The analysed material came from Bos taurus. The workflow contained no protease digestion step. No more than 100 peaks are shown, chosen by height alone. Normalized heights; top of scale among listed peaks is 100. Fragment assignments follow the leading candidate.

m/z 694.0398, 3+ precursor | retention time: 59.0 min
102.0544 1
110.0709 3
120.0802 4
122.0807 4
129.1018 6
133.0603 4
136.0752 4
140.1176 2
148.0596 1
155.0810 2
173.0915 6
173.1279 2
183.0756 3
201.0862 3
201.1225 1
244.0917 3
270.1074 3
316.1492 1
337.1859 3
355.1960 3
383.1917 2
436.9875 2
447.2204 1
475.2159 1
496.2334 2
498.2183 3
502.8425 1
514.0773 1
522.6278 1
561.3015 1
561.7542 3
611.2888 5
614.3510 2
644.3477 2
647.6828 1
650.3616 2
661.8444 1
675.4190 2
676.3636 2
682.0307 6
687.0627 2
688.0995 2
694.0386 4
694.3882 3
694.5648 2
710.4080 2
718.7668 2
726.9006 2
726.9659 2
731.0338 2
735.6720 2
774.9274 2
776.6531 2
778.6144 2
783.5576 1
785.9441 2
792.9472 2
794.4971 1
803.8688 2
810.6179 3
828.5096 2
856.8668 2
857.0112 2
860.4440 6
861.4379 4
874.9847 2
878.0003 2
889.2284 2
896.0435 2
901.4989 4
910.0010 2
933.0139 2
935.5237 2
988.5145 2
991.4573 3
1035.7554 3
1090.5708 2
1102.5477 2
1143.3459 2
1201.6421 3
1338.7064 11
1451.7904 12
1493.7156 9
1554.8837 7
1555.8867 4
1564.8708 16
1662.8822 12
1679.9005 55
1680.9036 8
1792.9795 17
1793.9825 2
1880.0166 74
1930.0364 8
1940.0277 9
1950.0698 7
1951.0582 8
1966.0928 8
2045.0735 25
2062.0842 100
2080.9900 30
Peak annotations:
ion	m/z
y1 +N	133.0603
y10	1201.6421
y11 +H	1338.7064
y12 +L	1451.7904
y13 +I	1564.8708
y14 +D	1679.9005
y15 +I	1792.9795
y16 +S	1880.0166
b2 +EA	201.0862
b16^2+	910.0010
y2-H2O	244.0917
y14-NH3	1662.8822
b2-H2O	183.0756
b3-H2O	270.1074
b4-H2O	383.1917
b5-H2O	498.2183
b17-H2O	1930.0364
a1	102.0544
a2	173.0915
parent^3+	694.0386
internal SI-CO	173.1279
internal SI	201.1225
internal SID	316.1492
H immonium	110.0709
y14 isotope	1680.9036
y15 isotope	1793.9825
Likeliest peptide: EASIDILHSIVKRDIQEN - firm, 99%
Elemental formula: C89H150N26O31
Intensity explained: 42%
Bonds covered: 9 of 17
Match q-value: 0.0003
Source protein: 26S proteasome non-ATPase regulatory subunit 11 (PSMD11, Q2KI42)
Location: 21-38
Taxon: Bos taurus
Observed mass: 2079.098 Da
Order taken from the database: E1-A2, S9-Q16